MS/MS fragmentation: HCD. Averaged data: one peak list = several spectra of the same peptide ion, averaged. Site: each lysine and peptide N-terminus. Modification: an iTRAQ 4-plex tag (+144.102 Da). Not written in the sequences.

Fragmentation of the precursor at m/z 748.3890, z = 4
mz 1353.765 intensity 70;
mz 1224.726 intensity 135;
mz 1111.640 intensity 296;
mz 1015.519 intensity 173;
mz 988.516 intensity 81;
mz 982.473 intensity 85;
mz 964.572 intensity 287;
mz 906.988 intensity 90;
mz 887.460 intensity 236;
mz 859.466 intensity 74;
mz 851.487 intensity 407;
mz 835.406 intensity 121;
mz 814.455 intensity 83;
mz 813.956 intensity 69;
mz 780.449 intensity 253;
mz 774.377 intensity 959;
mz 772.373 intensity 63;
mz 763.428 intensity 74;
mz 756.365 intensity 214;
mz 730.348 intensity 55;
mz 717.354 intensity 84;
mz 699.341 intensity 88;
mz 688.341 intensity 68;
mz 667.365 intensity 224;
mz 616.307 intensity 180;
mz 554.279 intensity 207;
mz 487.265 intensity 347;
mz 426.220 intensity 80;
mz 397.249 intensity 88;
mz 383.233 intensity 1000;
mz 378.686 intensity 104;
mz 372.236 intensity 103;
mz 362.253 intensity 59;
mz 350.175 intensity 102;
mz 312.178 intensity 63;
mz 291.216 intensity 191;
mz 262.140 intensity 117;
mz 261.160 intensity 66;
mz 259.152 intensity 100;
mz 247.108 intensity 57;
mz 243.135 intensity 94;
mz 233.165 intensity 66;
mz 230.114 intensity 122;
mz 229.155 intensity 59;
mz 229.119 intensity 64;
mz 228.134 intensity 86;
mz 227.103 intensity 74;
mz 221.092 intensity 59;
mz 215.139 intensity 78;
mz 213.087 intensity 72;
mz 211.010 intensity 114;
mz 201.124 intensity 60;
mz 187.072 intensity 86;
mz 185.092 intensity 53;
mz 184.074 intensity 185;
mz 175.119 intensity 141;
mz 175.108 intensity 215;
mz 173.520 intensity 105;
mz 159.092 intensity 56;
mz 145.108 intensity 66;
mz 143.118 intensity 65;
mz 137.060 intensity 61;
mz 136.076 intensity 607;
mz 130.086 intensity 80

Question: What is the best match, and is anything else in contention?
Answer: NIDETGIQYGETTAELFLALIQNHR
Estimated confidence: 99%
Lower-ranked matches: n/a

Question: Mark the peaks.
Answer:
y1: 175.119
y2: 312.178
y3: 426.220
y4: 554.279
y5: 667.365
y6: 780.449
y7: 851.487
y8: 964.572
y9: 1111.640
y10: 1224.726
y11: 1353.765
y13²⁺: 763.428
y14²⁺: 813.956
y16²⁺: 906.988
y17²⁺: 988.516
b1: 259.152
b2: 372.236
b3: 487.265
b4: 616.307
b5: 717.354
b6: 774.377
b7: 887.460
b8: 1015.519
b5-H2O: 699.341
b6-H2O: 756.365
a7: 859.466
GE internal: 187.072
ID-CO internal: 201.124
EL-CO internal: 215.139
YG internal: 221.092
ID internal: 229.119
LF-CO internal: 233.165
EL internal: 243.135
LF internal: 261.160
imm. Y: 136.076
cleaved tag: 145.108
y14²⁺ 13C: 814.455